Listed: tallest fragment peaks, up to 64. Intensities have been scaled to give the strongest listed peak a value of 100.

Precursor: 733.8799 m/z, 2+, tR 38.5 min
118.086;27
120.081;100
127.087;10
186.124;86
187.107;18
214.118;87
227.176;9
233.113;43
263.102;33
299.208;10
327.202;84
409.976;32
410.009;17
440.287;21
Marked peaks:
118.086  y1 +V
233.113  y2 +D
214.118  b2 +NV
327.202  b3 +L
440.287  b4 +I
186.124  a2
299.208  a3
227.176  int LI
263.102  int FD
120.081  F immonium
Peptide call: NVLIFDLGGGTFDV [strong]
Monoisotopic mass: 1465.7453 Da; Cleavages seen: 5 of 13; Precursor neutral mass: 1465.745 Da; Cleavage: one end was not made by the enzyme; Stretches of unproven order: N1-V2, F5-F12

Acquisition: The biological material was derived from Homo sapiens. Neutrophils in RPMI with 2% AB serum stimulated 4 h; NETs released by micrococcal nuclease, captured on Strataclean beads, on-bead trypsin digestion; nanoLC C18 1 h gradient, Q Exactive HF positive DDA top-10 HCD, label-free quantification. Sample conditions: material: neutrophil extracellular trap proteins (nuclease-released); treatment: PMA (phorbol 12-myristate 13-acetate); dose: 50 nM; time: 4 h stimulation; medium: RPMI 1640 with 2% human AB serum. Enzyme: trypsin.